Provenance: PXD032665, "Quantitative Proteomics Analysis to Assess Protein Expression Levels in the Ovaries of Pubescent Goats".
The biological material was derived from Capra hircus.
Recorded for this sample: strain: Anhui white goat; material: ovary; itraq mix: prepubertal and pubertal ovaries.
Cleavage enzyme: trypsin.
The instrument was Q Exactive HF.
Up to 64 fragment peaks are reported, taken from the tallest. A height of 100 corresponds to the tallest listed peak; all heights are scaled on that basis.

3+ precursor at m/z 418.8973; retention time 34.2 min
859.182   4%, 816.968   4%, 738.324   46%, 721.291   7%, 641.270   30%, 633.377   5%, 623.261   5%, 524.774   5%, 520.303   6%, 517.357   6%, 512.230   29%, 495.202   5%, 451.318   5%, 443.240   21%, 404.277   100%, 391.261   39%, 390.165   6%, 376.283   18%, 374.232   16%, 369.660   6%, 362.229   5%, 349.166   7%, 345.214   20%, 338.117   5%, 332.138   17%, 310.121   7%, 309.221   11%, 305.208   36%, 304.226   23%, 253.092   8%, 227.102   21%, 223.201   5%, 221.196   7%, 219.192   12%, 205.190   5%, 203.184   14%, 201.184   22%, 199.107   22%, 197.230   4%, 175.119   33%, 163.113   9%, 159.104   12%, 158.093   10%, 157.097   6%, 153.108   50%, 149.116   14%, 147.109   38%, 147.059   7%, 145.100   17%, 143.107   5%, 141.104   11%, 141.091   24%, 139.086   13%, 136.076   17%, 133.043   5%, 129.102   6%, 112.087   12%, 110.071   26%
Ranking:
1. (itraq8)-VIPEYC(pam)R 0.90
Modifications: an iTRAQ 8-plex tag on the N-terminus and propionamide on C6
Monoisotopic mass: 1253.6745 Da
Precursor error: -3.5 ppm
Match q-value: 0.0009
Neutral mass: 1253.670 Da
Stretches of unproven order: none
Annotated peaks: [(112.087, "imm(R-NH3)"), (136.076, "imm(Y)"), (158.093, "y1-NH3+"), (175.119, "y1+"), (332.138, "y2-NH3+"), (349.166, "y2+"), (369.660, "y5++"), (376.283, "a1+"), (390.165, "internal PEY"), (404.277, "b1+"), (495.202, "y3-NH3+"), (512.230, "y3+"), (517.357, "b2+"), (623.261, "y4-H2O+"), (641.270, "y4+"), (721.291, "y5-NH3+"), (738.324, "y5+")]